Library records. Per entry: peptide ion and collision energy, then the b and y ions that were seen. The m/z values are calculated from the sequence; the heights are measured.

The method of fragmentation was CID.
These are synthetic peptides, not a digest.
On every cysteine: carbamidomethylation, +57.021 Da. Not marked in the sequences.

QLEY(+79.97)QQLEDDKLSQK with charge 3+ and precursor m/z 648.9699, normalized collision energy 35
mz[242.1499]=5 b2
mz[275.1714]=4 y2
mz[302.1949]=16 y5 2+
mz[359.7083]=16 y6 2+
mz[362.2034]=12 y3
mz[371.1925]=11 b3
mz[417.2218]=28 y7 2+
mz[475.2875]=11 y4
mz[481.7431]=28 y8 2+
mz[538.2852]=44 y9 2+
mz[602.3144]=47 y10 2+
mz[603.3824]=32 y5
mz[614.2222]=25 b4
mz[666.3437]=42 y11 2+
mz[718.4094]=7 y6
mz[735.8110]=7 b11 2+
mz[742.2808]=4 b5
mz[787.8585]=100 y12 2+
mz[792.3531]=7 b12 2+
mz[833.4363]=25 y7
mz[852.3798]=60 y13 2+
mz[899.8984]=14 b14 2+
mz[908.9219]=9 y14 2+
mz[962.4789]=12 y8
mz[1075.5630]=4 y9
mz[1112.4659]=7 b8

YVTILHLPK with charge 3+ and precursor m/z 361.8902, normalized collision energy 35
mz[147.1128]=2 y1
mz[244.1656]=2 y2
mz[247.6579]=1 y4 2+
mz[263.1390]=16 b2
mz[304.2000]=1 y5 2+
mz[411.2658]=100 y7 2+
mz[460.8000]=17 y8 2+
mz[494.3085]=2 y4
mz[607.3926]=10 y5

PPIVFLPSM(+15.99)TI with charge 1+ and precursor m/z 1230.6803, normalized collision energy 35
mz[407.2653]=14 b4
mz[554.3337]=21 b5
mz[564.2698]=22 y5
mz[667.4178]=100 b6
mz[677.3538]=11 y6
mz[764.4705]=3 b7
mz[824.4222]=4 y7
mz[851.5026]=5 b8
mz[923.4907]=2 y8
mz[998.5380]=7 b9
mz[1036.5747]=1 y9
mz[1099.5856]=10 b10
mz[1133.6274]=2 y10

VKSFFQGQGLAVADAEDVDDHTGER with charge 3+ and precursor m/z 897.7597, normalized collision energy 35
mz[315.2027]=8 b3
mz[357.6619]=2 y6 2+
mz[361.1830]=6 y3
mz[369.2027]=4 b6 2+
mz[397.7134]=4 b7 2+
mz[415.1754]=6 y7 2+
mz[461.7427]=2 b8 2+
mz[462.2307]=14 y4
mz[464.7096]=12 y8 2+
mz[490.2534]=6 b9 2+
mz[522.2231]=18 y9 2+
mz[582.3140]=14 b11 2+
mz[586.7444]=14 y10 2+
mz[599.2896]=25 y5
mz[609.3395]=10 b5
mz[622.2629]=27 y11 2+
mz[631.8482]=6 b12 2+
mz[667.3668]=16 b13 2+
mz[679.7764]=12 y12 2+
mz[714.3165]=31 y6
mz[715.2949]=27 y13 2+
mz[724.8802]=16 b14 2+
mz[737.3981]=20 b6
mz[760.3988]=18 b15 2+
mz[764.8292]=31 y14 2+
mz[794.4196]=20 b7
mz[800.3477]=22 y15 2+
mz[824.9201]=27 b16 2+
mz[829.3435]=43 y7
mz[856.8897]=39 y16 2+
mz[882.4336]=57 b17 2+
mz[885.4005]=100 y17 2+
mz[922.4781]=12 b8
mz[928.4119]=25 y8
mz[931.9678]=10 b18 2+
mz[949.4297]=6 y18 2+
mz[977.9405]=24 y19 2+
mz[979.4996]=25 b9
mz[989.4813]=4 b19 2+
mz[1041.9697]=24 y20 2+
mz[1043.4388]=37 y9
mz[1046.9948]=12 b20 2+
mz[1092.5836]=14 b10
mz[1115.5242]=57 b21 2+
mz[1163.6207]=27 b11
mz[1166.0480]=27 b22 2+
mz[1172.4814]=25 y10
mz[1189.0382]=33 y22 2+
mz[1194.5587]=12 b23 2+
mz[1232.5542]=51 y23 2+
mz[1243.5186]=18 y11
mz[1259.0801]=20 b24 2+
mz[1262.6892]=16 b12
mz[1333.7263]=8 b13
mz[1358.5455]=25 y12
mz[1429.5826]=20 y13
mz[1448.7533]=6 b14
mz[1528.6510]=6 y14
mz[1599.6881]=2 y15
mz[1648.8330]=6 b16
mz[1763.8599]=2 b17